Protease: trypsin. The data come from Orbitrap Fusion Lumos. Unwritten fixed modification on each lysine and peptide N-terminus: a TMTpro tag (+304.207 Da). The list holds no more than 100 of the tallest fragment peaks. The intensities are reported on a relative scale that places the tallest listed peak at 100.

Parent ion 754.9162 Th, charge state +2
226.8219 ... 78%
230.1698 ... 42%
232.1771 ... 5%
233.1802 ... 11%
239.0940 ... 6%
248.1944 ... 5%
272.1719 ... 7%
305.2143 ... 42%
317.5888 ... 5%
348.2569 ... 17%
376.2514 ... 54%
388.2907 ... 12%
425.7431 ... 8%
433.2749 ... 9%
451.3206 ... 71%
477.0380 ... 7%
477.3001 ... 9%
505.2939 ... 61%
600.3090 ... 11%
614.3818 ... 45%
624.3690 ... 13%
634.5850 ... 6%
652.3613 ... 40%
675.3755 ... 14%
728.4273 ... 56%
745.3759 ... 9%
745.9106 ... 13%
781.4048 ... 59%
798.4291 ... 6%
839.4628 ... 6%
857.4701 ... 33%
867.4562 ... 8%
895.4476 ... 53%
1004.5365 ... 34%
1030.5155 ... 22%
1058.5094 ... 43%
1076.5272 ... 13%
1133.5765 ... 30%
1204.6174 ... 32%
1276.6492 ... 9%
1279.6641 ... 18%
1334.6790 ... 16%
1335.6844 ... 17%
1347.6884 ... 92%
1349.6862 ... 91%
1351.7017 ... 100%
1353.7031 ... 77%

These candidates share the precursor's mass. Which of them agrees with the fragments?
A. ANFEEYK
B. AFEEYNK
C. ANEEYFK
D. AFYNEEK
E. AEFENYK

E. Matched b and y ion counts: 6 for A, 8 for B, 4 for C, 4 for D and 12 for E.

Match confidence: 0.99
Fragment assignments:
y1 451.3206
y2 614.3818
y3 728.4273
y4 857.4701
y5 1004.5365
y6 1133.5765
b1 376.2514
b2 505.2939
b3 652.3613
b4 781.4048
b5 895.4476
b6 1058.5094
y4-H2O 839.4628
a1 348.2569
a2 477.3001
a3 624.3690
a5 867.4562
a6 1030.5155
precursor-H2O++ 745.9106
whole tag 305.2143